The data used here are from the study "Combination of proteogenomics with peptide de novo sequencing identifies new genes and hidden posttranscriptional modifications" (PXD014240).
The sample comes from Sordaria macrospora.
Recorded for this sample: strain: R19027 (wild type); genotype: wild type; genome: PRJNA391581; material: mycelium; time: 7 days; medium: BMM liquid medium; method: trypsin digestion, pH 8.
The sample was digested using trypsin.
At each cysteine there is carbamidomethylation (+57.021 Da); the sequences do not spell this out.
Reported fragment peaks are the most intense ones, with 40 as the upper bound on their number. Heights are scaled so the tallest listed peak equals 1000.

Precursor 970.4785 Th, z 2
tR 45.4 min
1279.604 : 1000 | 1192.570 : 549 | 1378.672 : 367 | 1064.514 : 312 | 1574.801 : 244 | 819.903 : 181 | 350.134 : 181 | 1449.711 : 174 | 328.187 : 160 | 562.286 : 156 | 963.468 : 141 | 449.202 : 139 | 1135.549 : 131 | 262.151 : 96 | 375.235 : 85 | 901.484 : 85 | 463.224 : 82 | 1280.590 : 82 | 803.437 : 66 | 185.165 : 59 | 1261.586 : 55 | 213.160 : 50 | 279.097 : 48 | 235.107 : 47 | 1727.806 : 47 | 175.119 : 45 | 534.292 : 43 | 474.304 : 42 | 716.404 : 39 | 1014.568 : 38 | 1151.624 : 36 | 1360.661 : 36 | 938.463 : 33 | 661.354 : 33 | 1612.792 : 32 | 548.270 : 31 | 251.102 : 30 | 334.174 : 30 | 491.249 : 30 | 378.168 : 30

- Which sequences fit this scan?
  LVDYAVSGATCSNQVISR
Confidence: 0.99

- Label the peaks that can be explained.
  175.12,y1
185.17,a2
213.16,b2
235.11,int. YA
251.10,int. DY-CO
262.15,y2
279.10,int. DY
328.19,b3
334.17,int. YAV
350.13,int. DYA
375.24,y3
378.17,int. VDY
449.20,int. VDYA
474.30,y4
491.25,b4
534.29,a5
562.29,b5
661.35,b6
716.40,y6
803.44,y7
963.47,y8
1064.51,y9
1135.55,y10
1192.57,y11
1261.59,y12-H2O
1279.60,y12
1360.66,y13-H2O
1378.67,y13
1449.71,y14
1727.81,y16